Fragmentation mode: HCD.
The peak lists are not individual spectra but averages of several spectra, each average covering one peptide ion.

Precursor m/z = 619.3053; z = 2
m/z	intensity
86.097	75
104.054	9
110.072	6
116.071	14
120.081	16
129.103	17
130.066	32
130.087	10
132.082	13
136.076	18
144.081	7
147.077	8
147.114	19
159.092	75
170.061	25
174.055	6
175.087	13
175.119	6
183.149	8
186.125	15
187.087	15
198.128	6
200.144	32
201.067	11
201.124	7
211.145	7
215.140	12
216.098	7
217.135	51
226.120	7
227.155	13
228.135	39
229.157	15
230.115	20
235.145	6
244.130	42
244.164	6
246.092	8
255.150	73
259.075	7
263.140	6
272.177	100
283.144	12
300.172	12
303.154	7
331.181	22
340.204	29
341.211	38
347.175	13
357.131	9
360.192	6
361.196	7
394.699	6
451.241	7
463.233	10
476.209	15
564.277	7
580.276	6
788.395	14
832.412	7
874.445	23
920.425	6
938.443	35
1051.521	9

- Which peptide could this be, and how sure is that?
  1) WLGG[+15.9949]MLTNW[+15.9949]K (prob. 0.95)

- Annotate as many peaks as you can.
  147.114 (y1); 463.233 (y3); 564.277 (y4); 938.443 (y8); 1051.521 (y9); 300.172 (b2); 129.103 (y1-H2O); 130.087 (y1-NH3); 331.181 (y2-H2O); 920.425 (y8-H2O); 272.177 (a2); 244.130 (int. LGG[+15.9949]); 86.097 (imm. L/I); 104.054 (imm. M); 159.092 (imm. W)

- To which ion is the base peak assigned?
  What appears at m/z 272.177 is a2, namely the first 2 residues (WL), charge 1+, minus CO.

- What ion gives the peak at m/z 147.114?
  The ion observed at m/z 147.114 is y1. It represents the last residue (K), charge 1+.